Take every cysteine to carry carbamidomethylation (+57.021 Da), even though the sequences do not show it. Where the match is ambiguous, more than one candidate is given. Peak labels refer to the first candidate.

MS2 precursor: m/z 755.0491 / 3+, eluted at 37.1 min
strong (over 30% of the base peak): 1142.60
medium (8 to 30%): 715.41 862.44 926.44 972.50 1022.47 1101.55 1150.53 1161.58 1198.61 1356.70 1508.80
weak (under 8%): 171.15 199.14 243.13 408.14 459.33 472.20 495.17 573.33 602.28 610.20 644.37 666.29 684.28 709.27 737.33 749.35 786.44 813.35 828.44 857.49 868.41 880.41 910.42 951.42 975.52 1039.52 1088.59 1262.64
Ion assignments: 459.33 is y4 | 1142.60 is y10 | 1356.70 is y12 +DV | 199.14 is b2 +VV | 1022.47 is b9 | 171.15 is a2 | 408.14 is internal-YED | 495.17 is internal-DSYE | 684.28 is internal-PENDEV
Candidates:
1. VVTIDSYEDVPENDEVALKK, very likely
Modified residues: none
Formula: C99H159N23O37
Calculated monoisotopic mass: 2262.1267 Da
Precursor error: -0.6 ppm
Explained intensity: 42%
Bond coverage: 5 of 19
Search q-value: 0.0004
Protein match: Uncharacterized protein (CHLRE_09g407700v5, A0A2K3DFE4)
Location: 239-258
Residues whose order the peaks leave open: T3-E8, P11-V16, A17-K20
Further peaks fit a co-eluting peptide: SPTGEIIFGGETM(ox)R (2+), giving 472.20 is b5 | 666.29 is y6 | 813.35 is y7 | 926.44 is y8 | 1039.52 is y9

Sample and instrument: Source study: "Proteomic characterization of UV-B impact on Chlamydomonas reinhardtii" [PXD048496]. The origin of the sample is Chlamydomonas reinhardtii. Recorded for this sample: material: cells, membrane-enriched pellet; treatment: UV-B; time: 16 h; medium: High Salt Medium. enzyme=trypsin. Spectra from Q Exactive HF.